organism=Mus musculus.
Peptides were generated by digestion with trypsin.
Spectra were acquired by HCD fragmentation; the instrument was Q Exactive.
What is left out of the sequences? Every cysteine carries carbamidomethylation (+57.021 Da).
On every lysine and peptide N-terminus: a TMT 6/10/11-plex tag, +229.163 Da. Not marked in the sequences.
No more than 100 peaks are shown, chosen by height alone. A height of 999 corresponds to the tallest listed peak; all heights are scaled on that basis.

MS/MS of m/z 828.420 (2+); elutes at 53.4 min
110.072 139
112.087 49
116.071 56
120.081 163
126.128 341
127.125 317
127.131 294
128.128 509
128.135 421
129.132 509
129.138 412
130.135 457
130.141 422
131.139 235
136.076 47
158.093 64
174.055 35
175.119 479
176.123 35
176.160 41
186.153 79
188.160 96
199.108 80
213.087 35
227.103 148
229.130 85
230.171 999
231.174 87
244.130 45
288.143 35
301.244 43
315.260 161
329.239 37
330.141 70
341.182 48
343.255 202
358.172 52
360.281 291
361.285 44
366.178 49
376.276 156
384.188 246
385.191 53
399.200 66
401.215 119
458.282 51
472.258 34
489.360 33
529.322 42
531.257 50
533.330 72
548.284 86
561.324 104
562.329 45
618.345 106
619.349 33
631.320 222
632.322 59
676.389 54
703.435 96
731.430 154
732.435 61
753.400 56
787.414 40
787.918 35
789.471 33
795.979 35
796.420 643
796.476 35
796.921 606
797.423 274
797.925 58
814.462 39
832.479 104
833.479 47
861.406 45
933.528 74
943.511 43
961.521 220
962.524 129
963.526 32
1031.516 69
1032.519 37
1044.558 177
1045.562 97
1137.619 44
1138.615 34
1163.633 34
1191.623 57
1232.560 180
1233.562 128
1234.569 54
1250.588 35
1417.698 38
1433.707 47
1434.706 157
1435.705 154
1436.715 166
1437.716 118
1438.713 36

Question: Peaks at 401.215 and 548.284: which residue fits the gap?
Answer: A residue mass of 147.068, that of phenylalanine (F), matches the observed gap of 147.069.

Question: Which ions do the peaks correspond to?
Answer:
y(1) +R: 175.119
y(3) +PE: 401.215
y(4) +F: 548.284
b(1) +L: 343.255
b(2) +W[Dioxidation]: 561.324
b(3) +G: 618.345
b(4) +L: 731.430
b(5) +T: 832.479
b(6) +E: 961.521
y(1)-NH3: 158.093
y(3)-NH3: 384.188
y(4)-NH3: 531.257
y(5)-CH4SO: 631.320
y(7)-CH4SO: 861.406
y(9)-CH4SO: 1031.516
b(5)-H2O: 814.462
b(6)-H2O: 943.511
b(7)-CH4SO: 1044.558
b(8)-CH4SO: 1191.623
a(1): 315.260
a(2): 533.330
a(4): 703.435
a(6): 933.528
parent-CH4SO²⁺: 796.420
immonium R-NH3: 112.087
immonium F: 120.081
whole tag: 230.171
tag reporter: 126.128
tag reporter: 127.125
tag reporter: 127.131
tag reporter: 128.128
tag reporter: 128.135
tag reporter: 129.132
tag reporter: 129.138
tag reporter: 130.135
tag reporter: 130.141
tag reporter: 131.139
y(1) 13C: 176.123
whole tag 13C: 231.174
y(3)-NH3 13C: 385.191
b(2) 13C: 562.329
b(3) 13C: 619.349
y(5)-CH4SO 13C: 632.322
b(4) 13C: 732.435
parent-CH4SO²⁺ 13C: 796.921
parent-CH4SO²⁺ 13C2: 797.423
parent-CH4SO²⁺ 13C3: 797.925
b(5) 13C: 833.479
b(6) 13C: 962.524
b(6) 13C2: 963.526
y(9)-CH4SO 13C: 1032.519
b(7)-CH4SO 13C: 1045.562

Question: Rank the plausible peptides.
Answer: {"LW[Dioxidation]GLTEM[Oxidation]FPER": "fairly confident"}

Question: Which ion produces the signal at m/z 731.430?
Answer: The peak at m/z 731.430 is b(4): the first 4 residues (LWGL), charge 1+.

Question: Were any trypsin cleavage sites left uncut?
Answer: Missed sites: 0.